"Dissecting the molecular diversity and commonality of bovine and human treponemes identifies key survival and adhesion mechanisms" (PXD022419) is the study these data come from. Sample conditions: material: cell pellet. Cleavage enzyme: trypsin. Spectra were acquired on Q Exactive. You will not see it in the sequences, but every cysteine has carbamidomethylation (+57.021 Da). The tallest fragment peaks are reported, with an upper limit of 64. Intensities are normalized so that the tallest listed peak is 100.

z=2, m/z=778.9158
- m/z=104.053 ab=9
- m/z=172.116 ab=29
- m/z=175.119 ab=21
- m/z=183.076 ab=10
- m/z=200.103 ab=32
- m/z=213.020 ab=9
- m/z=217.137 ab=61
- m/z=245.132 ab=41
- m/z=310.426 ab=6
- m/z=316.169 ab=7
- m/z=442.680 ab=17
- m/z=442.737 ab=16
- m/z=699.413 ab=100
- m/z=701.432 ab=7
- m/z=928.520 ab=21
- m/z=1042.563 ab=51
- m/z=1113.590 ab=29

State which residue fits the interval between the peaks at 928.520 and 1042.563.
Between the peaks lies a gap of 114.043, matching asparagine (N), for which the residue mass is 114.043.

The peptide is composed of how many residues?
Length: 14 residues.

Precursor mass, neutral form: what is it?
Taking the proton mass 1.00728 off the m/z and then multiplying by 2 gives 1555.817 Da.

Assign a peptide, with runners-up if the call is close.
MLAQANTQPQSVIR [confident, 99%]

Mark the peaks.
104.05 is Imm-M, 175.12 is y1, 200.10 is internal-AQ, 217.14 is a2, 245.13 is b2, 316.17 is b3, 699.41 is y6, 928.52 is y8, 1042.56 is y9, 1113.59 is y10

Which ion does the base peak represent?
Ion: y6. m/z: 699.413. Corresponds to the last 6 residues (PQSVIR), charge 1+.

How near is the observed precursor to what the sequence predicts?
Taking 778.9143 as the calculated m/z, the error equals +1.9 ppm.

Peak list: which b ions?
b2 and b3.

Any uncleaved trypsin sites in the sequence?
No site was missed.